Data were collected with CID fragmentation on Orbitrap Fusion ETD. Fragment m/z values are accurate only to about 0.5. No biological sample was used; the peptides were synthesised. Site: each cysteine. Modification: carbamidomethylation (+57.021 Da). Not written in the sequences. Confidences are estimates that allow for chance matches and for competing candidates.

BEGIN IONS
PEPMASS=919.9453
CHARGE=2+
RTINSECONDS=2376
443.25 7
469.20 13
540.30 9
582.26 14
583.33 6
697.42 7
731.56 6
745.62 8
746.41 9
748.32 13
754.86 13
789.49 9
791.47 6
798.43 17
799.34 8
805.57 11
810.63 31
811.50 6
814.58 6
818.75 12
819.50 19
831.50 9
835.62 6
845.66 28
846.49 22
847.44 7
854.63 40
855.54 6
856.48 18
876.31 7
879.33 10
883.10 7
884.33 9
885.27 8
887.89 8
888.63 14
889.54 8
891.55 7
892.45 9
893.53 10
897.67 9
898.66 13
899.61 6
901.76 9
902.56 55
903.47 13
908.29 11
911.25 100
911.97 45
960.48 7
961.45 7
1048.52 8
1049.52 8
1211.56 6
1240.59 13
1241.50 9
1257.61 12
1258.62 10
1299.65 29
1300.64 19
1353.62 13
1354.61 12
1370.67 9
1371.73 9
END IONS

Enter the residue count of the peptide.
It contains 16 residues.

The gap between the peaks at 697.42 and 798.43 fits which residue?
Observed 101.01, residue mass 101.05, matched to threonine (T).

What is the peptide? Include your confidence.
QDLEAAYHITDIHEAL (99%)

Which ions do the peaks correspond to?
854.63 b(15)^2, 798.43 y(7), 582.26 y(5), 1353.62 y(12), 1240.59 b(11)-NH3, 469.20 y(4) or b(4)-NH3, 1257.61 b(11), 1354.61 y(12) M+1, 893.53 y(8)-H2O, 1258.62 b(11) M+1, 540.30 b(5)-NH3, 1370.67 b(12), 1241.50 b(11)-NH3 M+1, 799.34 y(7) M+1, 1048.52 y(9), 697.42 y(6), 583.33 y(5) M+1, 1211.56 y(10), 791.47 b(7)

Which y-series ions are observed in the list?
y5, y6, y7, y9, y10 and y12.

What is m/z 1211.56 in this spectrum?
m/z 1211.56 represents y(10), namely the last 10 residues (YHITDIHEAL), charge 1+.

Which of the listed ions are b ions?
b7, b11, b12 and b15.